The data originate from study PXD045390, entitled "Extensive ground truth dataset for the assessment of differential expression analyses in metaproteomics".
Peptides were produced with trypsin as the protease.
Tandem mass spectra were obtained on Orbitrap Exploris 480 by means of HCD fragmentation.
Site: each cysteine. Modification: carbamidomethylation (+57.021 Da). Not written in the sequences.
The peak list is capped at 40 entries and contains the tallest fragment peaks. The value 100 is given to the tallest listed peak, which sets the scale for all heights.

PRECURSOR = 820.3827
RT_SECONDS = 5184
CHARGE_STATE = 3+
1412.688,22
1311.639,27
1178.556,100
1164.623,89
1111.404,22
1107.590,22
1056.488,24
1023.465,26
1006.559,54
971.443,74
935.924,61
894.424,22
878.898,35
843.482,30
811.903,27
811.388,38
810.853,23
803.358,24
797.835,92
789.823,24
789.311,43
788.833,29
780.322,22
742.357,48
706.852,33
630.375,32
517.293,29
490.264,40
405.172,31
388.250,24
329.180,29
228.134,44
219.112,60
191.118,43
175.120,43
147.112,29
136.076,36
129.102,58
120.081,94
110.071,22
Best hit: FAEGLANGTDPAHPEYWGTVNGR
Probability: 0.90
Elemental formula: C109H155N31O35; Calculated mass: 2458.1302 Da; Mass error: -1.6 ppm; Intensity explained: 41%; Backbone bonds with an ion: 9 of 22; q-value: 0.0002; Precursor neutral mass: 2458.126 Da
Labelled peaks:
175.120 → y1
1178.556 → y10
742.357 → y13++
878.898 → y16++
935.924 → y17++
971.443 → y18++
1056.488 → y20++
219.112 → b2
405.172 → b4
191.118 → a2
110.071 → immonium H
120.081 → immonium F
136.076 → immonium Y
Another precursor seems to contribute: INTM(ox)GTYNVIEAAVK (2+, m/z 820.42): y1 147.112, b2 228.134, b3 329.180, y5 517.293, y9 1006.559, y11 1164.623